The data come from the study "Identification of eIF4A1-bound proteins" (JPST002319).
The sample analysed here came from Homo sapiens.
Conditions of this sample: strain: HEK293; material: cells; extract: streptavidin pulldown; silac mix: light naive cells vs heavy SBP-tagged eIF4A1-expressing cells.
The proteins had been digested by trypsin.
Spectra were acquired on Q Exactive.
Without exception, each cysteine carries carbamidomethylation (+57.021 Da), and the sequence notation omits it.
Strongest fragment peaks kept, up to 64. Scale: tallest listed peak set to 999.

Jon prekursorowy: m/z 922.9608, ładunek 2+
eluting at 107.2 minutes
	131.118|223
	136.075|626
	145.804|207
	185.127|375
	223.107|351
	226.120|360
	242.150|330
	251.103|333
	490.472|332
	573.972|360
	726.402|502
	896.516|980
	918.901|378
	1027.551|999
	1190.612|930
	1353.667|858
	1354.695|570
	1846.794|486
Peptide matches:
- YSLQYYMGLAEELVR[Label:13C(6)15N(4)]: 99%
Elemental formula: C78[13C]6H127N15[15N]4O25S
Calculated monoisotopic mass: 1843.9054 Da
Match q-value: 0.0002
Protein: Pyruvate carboxylase, mitochondrial (PC, P11498)
Location: 718-732
Assigned peaks:
ion	m/z
imm. Y	136.075
y(1)	185.127
a(2)	223.107
int. LQ	242.150
b(2)	251.103
y(6)	726.402
y(8)	896.516
y(9)	1027.551
y(10)	1190.612
y(11)	1353.667